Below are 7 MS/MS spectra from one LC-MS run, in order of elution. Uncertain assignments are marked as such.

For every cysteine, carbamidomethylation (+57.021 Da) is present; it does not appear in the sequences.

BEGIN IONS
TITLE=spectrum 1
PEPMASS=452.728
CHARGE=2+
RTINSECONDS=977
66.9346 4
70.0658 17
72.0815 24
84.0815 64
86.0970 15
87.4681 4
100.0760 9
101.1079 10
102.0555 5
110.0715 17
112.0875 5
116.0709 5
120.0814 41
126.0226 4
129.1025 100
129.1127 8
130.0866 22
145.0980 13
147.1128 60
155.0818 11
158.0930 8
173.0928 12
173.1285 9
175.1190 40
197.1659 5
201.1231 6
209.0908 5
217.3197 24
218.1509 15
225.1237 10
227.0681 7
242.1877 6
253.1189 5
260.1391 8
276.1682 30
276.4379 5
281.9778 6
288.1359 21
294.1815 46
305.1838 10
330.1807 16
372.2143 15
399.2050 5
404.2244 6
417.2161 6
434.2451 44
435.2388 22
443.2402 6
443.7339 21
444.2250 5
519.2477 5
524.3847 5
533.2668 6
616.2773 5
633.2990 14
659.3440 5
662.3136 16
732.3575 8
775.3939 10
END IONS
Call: ATVNQDTR (0.90)
What each peak is:
175.1190 → y1
276.1682 → y2
72.0815 → imm V
633.2990 → y5
145.0980 → a2
173.0928 → b2
155.0818 → b2-H2O
732.3575 → y6
158.0930 → y1-NH3
129.1127 → imm R
417.2161 → y7^2
616.2773 → y5-NH3
112.0875 → imm R-NH3
519.2477 → y4

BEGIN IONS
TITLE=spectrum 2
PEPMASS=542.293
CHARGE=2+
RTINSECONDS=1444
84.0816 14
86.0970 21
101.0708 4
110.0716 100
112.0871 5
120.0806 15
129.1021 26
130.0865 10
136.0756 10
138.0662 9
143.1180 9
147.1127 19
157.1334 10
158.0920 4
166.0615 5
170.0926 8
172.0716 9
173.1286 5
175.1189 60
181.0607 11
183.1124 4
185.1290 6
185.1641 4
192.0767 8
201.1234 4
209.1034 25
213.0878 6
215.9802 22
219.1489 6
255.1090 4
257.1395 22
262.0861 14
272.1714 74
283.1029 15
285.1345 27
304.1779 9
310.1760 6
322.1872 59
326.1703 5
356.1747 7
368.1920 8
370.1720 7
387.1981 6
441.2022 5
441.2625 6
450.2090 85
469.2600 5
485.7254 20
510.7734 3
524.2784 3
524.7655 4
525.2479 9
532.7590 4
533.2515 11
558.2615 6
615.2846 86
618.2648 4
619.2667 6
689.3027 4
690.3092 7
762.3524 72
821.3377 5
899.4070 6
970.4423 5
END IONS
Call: no confident match

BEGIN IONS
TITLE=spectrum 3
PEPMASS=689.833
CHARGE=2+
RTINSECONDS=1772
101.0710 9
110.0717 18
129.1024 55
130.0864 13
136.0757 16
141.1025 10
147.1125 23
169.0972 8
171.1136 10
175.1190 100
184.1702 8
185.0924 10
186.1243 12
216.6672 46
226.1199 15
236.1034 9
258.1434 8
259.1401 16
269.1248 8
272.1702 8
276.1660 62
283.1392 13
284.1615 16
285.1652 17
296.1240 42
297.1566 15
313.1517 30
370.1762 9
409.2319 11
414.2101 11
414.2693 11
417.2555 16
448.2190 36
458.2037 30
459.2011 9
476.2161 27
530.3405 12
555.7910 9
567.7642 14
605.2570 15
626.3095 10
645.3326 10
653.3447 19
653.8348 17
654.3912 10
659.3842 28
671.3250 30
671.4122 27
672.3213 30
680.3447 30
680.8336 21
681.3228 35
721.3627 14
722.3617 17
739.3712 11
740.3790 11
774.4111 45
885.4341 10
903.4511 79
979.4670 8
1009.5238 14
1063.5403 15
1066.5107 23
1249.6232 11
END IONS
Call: no peptide assigned

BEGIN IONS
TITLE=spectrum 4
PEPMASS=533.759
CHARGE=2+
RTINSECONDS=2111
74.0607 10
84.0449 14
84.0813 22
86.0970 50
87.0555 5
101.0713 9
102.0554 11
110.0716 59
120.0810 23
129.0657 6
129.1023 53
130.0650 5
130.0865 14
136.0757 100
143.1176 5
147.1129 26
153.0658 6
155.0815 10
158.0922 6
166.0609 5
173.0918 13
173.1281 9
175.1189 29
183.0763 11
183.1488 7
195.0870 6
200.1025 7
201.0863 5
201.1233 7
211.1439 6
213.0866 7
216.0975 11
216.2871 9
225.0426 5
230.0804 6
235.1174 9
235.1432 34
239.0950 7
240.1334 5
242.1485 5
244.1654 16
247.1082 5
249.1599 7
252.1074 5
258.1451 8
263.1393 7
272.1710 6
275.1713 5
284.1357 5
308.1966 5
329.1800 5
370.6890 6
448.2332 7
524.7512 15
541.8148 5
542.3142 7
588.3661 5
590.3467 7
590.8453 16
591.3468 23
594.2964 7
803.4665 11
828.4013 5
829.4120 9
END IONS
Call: unassigned

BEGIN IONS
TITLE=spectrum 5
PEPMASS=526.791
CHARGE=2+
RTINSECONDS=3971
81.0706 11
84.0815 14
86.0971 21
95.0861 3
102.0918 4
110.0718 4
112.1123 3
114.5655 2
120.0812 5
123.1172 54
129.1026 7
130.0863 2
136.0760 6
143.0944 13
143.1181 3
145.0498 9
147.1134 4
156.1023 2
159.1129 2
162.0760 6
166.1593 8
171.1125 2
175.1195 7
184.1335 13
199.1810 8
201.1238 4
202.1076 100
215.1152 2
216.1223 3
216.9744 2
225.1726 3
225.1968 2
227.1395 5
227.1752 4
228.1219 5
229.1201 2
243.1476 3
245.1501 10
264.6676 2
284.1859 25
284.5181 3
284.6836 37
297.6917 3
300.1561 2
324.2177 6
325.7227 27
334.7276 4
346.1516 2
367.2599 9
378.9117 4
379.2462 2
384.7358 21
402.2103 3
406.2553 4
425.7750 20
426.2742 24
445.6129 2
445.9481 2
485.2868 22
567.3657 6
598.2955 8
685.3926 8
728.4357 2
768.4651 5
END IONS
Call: unassigned

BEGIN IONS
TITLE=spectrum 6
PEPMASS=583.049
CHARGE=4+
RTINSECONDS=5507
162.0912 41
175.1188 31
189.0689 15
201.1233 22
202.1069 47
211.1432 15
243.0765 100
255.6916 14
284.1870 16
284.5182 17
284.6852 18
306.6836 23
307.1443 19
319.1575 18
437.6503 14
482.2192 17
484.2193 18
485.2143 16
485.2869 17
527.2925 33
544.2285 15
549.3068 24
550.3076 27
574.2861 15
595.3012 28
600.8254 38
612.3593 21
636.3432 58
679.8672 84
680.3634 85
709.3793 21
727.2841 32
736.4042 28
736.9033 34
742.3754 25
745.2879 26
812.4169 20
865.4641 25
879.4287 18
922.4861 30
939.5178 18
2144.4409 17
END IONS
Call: APWCETIISAFNVLDRPSPR (0.90)
What each peak is:
680.3634 → y12^2 13C
679.8672 → y12^2
636.3432 → y11^2
600.8254 → y10^2
736.9033 → y13^2 13C
527.2925 → y9^2
727.2841 → b6-H2O
175.1188 → y1
736.4042 → y13^2
745.2879 → b6
306.6836 → y5^2
709.3793 → y6-H2O
612.3593 → y5

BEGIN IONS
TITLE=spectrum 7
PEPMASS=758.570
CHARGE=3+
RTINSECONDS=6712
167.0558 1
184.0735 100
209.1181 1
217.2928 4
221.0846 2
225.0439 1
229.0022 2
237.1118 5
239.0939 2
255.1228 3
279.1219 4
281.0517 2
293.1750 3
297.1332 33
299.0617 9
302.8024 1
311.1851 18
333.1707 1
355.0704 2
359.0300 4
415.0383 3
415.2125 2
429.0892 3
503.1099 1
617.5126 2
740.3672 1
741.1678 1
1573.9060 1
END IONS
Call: unidentified

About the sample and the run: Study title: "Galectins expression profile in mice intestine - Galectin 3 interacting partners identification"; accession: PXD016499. Derived from Mus musculus. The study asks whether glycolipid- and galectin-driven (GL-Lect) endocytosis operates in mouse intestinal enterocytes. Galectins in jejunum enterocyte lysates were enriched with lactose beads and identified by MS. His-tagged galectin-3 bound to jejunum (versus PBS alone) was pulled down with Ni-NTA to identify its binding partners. The sample: strain: C57BL/6; material: jejunum enterocytes. Digestion protease: trypsin. For these spectra the fragmentation method was HCD.